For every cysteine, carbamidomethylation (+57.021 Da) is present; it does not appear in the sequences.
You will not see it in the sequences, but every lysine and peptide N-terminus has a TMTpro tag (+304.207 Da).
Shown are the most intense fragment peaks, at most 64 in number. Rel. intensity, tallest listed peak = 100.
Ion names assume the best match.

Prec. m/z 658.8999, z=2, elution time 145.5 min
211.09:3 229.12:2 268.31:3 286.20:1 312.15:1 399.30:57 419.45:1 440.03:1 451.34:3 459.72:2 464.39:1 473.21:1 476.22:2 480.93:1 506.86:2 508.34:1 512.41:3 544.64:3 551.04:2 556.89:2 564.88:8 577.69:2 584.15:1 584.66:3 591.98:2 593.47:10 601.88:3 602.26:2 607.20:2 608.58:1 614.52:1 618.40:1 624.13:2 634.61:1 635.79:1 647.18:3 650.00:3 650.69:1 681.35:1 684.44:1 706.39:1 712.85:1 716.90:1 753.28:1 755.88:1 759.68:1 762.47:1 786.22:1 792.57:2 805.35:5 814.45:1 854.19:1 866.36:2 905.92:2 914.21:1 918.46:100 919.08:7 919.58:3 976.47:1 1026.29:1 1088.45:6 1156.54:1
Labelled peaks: 399.30 = y4+, 512.41 = y5+ +I, 805.35 = b5+, 918.46 = b6+ +I, 593.47 = y6-H2O+, 650.00 = precursor-H2O++
Putative peptide: SAGWVIPIGL, 0.65
Measured neutral mass: 1315.785 Da

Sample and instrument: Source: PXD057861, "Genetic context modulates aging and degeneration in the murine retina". The origin of the sample is Mus musculus. Sample conditions: material: retina; mixed conditions: nine mouse strains at 4, 12 and 18 months, both sexes, plus pooled carrier channel. Proteolytic enzyme: trypsin. The spectra come from Orbitrap Eclipse, and fragmentation was by CID. Fragment tolerance: 0.5 m/z.